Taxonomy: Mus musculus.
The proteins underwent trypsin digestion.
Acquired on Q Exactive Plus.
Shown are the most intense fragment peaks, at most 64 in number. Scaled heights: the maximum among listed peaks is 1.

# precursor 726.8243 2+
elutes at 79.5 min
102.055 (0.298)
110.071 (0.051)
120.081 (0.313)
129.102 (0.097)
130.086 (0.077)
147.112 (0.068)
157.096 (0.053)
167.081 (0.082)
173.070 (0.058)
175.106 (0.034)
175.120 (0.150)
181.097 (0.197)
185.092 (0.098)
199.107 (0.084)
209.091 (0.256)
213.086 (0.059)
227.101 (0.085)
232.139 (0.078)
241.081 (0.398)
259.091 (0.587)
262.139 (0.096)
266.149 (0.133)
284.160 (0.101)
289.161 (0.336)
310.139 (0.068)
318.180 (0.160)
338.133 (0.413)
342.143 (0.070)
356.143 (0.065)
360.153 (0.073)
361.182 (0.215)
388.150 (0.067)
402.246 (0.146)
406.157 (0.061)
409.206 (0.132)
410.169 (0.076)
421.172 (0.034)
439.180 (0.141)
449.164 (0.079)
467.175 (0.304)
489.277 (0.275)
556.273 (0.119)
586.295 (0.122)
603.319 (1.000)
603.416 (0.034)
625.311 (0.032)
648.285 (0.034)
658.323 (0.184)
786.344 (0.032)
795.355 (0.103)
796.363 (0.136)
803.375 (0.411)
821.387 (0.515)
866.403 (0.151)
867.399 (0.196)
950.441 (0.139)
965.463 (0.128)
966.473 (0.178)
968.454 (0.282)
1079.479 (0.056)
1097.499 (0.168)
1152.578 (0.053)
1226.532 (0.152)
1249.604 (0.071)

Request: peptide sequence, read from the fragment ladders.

The precursor m/z of 726.8243 at charge 2+ translates to a neutral mass of 1451.634 Da.

The y ladder begins at 19.018 (water plus a proton) and is read from the C-terminus:
y1 175.120: +156.102 = R
y2 232.139: +57.019 = G
y3 289.161: +57.022 = G
y4 402.246: +113.085 = L/I
y5 489.277: +87.031 = S
y6 603.319: +114.042 = N
y(n) 821.387: +218.068 = a gap (could be A + M(+15.99), or M + S, in either order)
y(n) 968.454: +147.067 = F
y(n) 1097.499: +129.045 = E
y(n) 1226.532: +129.033 = E
From the last y ion up to MH+: 226.11 = a gap (could be E + P, in either order)

Reading the b ions from the N-terminus, with a proton (1.007) as the start:
b2 227.101: +226.094 = a gap (could be E + P, in either order)
b3 356.143: +129.042 = E

Sequence with mass gaps: [226.094 Da]EEF[218.068 Da]NSLGGR. Each L may be isoleucine.

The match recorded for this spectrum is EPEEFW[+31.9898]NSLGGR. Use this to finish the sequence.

226.094 = EP (calculated 226.095)
218.068 = W[+31.9898] (calculated 218.069)
Whole peptide: calculated 1451.632 Da, measured 1451.634.

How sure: 90%
Fragment matches:
603.319 → y6
259.091 → int. EE
821.387 → y7
338.133 → b3-H2O
803.375 → y7-H2O
241.081 → int. EE-H2O
289.161 → y3
120.081 → imm(F)
467.175 → b4-H2O
102.055 → a1
968.454 → y8
489.277 → y5
209.091 → b2-H2O
1097.499 → y9
1226.532 → y10
175.120 → y1
402.246 → y4
950.441 → y8-H2O
586.295 → y6-NH3
227.101 → b2
199.107 → a2
232.139 → y2
388.150 → int. EEF-H2O
356.143 → b3
406.157 → int. EEF
1079.479 → y9-H2O